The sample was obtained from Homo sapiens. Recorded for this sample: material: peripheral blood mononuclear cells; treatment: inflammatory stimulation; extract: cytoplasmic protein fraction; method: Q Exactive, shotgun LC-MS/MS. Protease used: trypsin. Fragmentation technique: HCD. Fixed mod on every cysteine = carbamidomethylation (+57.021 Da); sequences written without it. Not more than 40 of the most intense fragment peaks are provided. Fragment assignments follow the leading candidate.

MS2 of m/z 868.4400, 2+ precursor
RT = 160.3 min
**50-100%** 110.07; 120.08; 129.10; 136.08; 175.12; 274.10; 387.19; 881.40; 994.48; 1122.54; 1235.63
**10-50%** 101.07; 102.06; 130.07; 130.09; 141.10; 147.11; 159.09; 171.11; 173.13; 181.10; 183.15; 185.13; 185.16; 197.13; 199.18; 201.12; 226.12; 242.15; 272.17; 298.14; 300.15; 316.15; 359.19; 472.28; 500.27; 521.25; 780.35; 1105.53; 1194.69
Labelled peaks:
175.12: y(1) +R
521.25: y(4) +SCV
780.35: y(6) +CV
881.40: y(7) +T
994.48: y(8) +L
1122.54: y(9) +Q
1235.63: y(10) +L
201.12: b(2) +IS
316.15: b(3) +D
387.19: b(4) +A
500.27: b(5) +L
298.14: b(3)-H2O
173.13: a(2)
359.19: a(4)
472.28: a(5)
185.13: internal AL
242.15: internal LQ
274.10: internal SDA
300.15: internal DAL
101.07: imm(Q)
Candidate peptides:
* ISDALLQLTCVSCVR with an M+1 precursor - probable, 90%
Formula: C72H127N21O24S2 | Monoisotopic mass: 1733.8804 Da | Share of listed intensity explained: 57% | Protein match: Inverted formin-2 (INF2, Q27J81) | Precursor neutral mass: 1734.865 Da (M+1 peak)